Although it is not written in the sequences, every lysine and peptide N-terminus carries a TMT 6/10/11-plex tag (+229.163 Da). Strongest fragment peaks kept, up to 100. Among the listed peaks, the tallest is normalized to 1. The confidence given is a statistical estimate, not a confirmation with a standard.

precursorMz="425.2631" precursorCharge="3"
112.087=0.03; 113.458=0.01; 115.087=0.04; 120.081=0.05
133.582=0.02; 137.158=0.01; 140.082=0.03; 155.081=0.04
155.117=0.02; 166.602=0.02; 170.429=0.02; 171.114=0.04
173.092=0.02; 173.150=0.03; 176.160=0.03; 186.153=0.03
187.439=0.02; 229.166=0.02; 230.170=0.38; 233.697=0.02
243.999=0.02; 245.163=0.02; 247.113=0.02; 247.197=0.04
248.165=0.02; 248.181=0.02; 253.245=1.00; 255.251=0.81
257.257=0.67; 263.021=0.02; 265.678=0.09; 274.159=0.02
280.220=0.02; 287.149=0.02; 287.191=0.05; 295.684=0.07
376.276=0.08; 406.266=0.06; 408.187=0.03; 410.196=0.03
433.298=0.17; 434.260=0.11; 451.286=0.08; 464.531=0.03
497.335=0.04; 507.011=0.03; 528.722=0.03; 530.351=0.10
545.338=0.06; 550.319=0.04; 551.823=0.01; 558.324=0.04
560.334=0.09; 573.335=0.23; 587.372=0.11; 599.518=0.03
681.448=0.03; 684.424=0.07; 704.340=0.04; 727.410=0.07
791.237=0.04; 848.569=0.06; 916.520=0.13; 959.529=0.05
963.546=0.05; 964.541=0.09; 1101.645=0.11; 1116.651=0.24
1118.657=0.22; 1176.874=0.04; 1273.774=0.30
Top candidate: GFRPGPGK
Certainty: secure
Elemental formula: C53[13C]8H98N14[15N]2O13; Matched intensity: 29%; Backbone bonds with an ion: 7 of 7; Protein: Biotin carboxylase (KIW84_070615, A0A9D4VGS8); Organism: Pisum sativum; Order not shown by the fragments: none
Annotated peaks:
112.087	imm(R-NH3)
120.081	imm(F)
230.170	tag ion
265.678	y3 2+
287.191	b1
295.684	b3 2+
376.276	y1
406.266	a2
433.298	y2
434.260	b2
530.351	y3
573.335	b3-NH3
587.372	y4
684.424	y5
727.410	b5-NH3
1273.774	prec

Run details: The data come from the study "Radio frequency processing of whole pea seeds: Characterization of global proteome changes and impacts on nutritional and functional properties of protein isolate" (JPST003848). In terms of species, the sample is from Lathyrus oleraceus subsp. oleraceus. Sample details: material: seed protein isolate. Proteins were digested with trypsin. The mass spectrometer used for acquisition was Q Exactive.